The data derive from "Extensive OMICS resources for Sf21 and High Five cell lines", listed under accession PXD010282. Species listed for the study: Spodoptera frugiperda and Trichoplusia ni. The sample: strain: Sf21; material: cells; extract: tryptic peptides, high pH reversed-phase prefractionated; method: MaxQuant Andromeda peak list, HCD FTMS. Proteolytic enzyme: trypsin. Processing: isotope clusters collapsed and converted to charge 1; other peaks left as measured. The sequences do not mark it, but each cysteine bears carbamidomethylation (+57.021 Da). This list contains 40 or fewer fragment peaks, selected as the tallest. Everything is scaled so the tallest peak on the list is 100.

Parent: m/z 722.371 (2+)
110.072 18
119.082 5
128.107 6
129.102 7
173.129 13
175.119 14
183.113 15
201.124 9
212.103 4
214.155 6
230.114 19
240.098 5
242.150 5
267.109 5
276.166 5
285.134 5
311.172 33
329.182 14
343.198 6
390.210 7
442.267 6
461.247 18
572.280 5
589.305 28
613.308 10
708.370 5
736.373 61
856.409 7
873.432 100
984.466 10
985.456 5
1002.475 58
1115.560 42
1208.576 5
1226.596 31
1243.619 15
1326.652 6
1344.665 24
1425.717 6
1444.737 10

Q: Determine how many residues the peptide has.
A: 12 residues.

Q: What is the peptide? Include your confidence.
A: VTQLEHFQANTR (confidence 99%)

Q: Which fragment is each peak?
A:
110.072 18 imm H
119.082 5 unassigned
128.107 6 unassigned
129.102 7 unassigned
173.129 13 a2
175.119 14 y1
183.113 15 b2-H2O
201.124 9 b2
212.103 4 int. TQ-H2O
214.155 6 int. QL-CO
230.114 19 int. TQ
240.098 5 unassigned
242.150 5 int. QL
267.109 5 int. EH
276.166 5 y2
285.134 5 int. HF
311.172 33 b3-H2O
329.182 14 b3
343.198 6 int. TQL
390.210 7 y3
442.267 6 b4
461.247 18 y4
572.280 5 y5-NH3
589.305 28 y5
613.308 10 y10-H2O^2
708.370 5 b6
736.373 61 y6
856.409 7 y7-NH3
873.432 100 y7
984.466 10 y8-H2O
985.456 5 y8-NH3
1002.475 58 y8
1115.560 42 y9
1208.576 5 unassigned
1226.596 31 y10-NH3
1243.619 15 y10
1326.652 6 y11-H2O
1344.665 24 y11
1425.717 6 unassigned
1444.737 10 unassigned

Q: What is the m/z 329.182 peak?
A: The peak at m/z 329.182 is assigned to b3, which represents the first 3 residues (VTQ), charge 1+.

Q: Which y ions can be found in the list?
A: y1, y2, y3, y4, y5, y6, y7, y8, y9, y10 and y11.

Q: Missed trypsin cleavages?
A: None were missed.